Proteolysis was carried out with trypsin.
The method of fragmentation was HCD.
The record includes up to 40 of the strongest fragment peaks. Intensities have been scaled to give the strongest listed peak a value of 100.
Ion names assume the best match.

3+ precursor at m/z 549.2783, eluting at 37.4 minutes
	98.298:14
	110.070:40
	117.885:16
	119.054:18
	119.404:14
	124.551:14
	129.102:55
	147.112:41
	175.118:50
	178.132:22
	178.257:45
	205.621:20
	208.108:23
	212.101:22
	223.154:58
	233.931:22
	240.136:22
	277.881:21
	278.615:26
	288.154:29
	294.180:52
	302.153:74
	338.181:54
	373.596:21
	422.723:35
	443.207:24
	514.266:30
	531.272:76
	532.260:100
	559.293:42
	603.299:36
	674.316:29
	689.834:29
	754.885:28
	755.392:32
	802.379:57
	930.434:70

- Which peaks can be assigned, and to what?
  - b5++, 302.153
- y7+, 930.434
- a2+, 223.154
- y6+, 802.379
- int. SHI, 338.181
- y1+, 175.118
- y4+, 559.293
- immonium H, 110.070
- b5+, 603.299
- b7++, 422.723
- y12++ isotope, 755.392
- y11-NH3++, 689.834
- y5+, 674.316
- y12++, 754.885

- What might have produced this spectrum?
  HIQSHIQQDQQQR - confident

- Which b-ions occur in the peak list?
  b5 and b7.

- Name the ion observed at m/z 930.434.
  The identity of the m/z 930.434 peak is y7+: the last 7 residues (QQDQQQR), charge 1+.